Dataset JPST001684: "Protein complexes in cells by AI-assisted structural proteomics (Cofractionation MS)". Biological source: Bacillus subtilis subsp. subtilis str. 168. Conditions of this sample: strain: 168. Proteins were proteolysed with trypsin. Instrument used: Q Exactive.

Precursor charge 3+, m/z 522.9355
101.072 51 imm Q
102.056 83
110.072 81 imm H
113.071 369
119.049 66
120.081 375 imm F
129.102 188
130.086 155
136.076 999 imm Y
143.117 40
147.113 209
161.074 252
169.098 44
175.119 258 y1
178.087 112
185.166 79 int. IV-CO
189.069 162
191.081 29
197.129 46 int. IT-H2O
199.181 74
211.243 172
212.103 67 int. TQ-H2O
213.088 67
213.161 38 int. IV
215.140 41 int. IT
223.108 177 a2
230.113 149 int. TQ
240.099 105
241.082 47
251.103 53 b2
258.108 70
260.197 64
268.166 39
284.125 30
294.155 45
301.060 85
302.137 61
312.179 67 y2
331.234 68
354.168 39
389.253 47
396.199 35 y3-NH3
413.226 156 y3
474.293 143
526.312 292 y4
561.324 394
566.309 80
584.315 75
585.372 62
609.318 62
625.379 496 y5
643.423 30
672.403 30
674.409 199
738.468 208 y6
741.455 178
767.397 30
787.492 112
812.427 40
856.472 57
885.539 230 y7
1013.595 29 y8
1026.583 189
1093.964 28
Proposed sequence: YSSDTQFIVITHR 0.99
Chemical formula: C70H107N19O22
Precursor error: +0.6 ppm
Backbone bonds with an ion: 9 of 12
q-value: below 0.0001
Source protein: Chromosome partition protein Smc (smc, P51834)
Location: 1138-1150
Residues whose order the peaks leave open: Y1-S2, S3-T5